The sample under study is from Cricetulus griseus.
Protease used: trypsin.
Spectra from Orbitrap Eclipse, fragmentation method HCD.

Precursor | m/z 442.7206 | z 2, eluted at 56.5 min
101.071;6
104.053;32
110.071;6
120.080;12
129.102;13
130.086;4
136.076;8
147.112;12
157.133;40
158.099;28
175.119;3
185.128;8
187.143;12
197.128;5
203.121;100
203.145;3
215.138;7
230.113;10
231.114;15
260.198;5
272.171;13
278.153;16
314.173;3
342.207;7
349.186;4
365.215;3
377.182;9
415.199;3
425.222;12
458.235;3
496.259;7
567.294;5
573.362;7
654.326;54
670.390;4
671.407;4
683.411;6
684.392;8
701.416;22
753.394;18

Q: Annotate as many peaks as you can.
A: [(147.112, "y1 +K"), (278.153, "y2 +M"), (425.222, "y3 +F"), (496.259, "y4 +A"), (567.294, "y5 +A"), (654.326, "y6 +S"), (753.394, "y7 +V"), (231.114, "b2 +MV"), (129.102, "y1-H2O"), (130.086, "y1-NH3"), (203.121, "a2"), (230.113, "internal SAA"), (377.182, "internal SAAF"), (104.053, "imm(M)"), (120.080, "imm(F)")]

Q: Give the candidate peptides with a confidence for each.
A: MVSAAFMK (high)

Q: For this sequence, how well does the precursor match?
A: From the calculated m/z, 442.7221, an error of -3.3 ppm follows.

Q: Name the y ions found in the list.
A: y1, y2, y3, y4, y5, y6 and y7.

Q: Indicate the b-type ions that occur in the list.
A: b2.

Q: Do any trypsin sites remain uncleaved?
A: None were missed.